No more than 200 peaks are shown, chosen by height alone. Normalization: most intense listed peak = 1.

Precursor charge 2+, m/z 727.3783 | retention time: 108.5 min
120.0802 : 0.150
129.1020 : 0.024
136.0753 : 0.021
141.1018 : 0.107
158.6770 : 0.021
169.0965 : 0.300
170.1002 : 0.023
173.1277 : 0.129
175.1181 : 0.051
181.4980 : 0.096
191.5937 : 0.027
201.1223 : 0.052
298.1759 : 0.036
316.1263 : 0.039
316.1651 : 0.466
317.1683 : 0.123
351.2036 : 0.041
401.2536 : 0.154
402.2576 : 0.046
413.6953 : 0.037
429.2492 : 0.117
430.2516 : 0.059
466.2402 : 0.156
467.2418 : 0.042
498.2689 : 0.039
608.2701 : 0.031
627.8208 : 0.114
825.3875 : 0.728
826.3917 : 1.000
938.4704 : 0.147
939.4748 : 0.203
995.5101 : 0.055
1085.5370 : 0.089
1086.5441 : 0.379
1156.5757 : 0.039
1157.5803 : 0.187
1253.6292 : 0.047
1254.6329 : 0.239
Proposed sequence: SLPAFLPFDFGSR
Conf.: secure, 99%
PTMs: none | Formula: C70H100N16O18 | Calculated monoisotopic mass: 1452.7402 Da | Intensity explained: 45% | Cleavages seen: 7 of 12 | Measured neutral mass: 1452.742 Da
Explained peaks: y1 (175.1181); y4 (466.2402); y7 (825.3875); y8 (938.4704); y9 (1085.5370); y10 (1156.5757); y11 (1253.6292); b2 (201.1223); b3 (298.1759); b4-H2O (351.2036); b5-H2O (498.2689); a2 (173.1277); int(PAF) (316.1651); int(LPAF) (429.2492); Imm-F (120.0802); int(PAF) isotope (317.1683); int(LPAF) isotope (430.2516); y4 isotope (467.2418)

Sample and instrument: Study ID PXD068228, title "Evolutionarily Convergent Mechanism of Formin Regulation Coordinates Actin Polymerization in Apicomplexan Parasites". The sample derives from Toxoplasma gondii ME49. For digestion, trypsin was used. Spectra from Orbitrap Eclipse.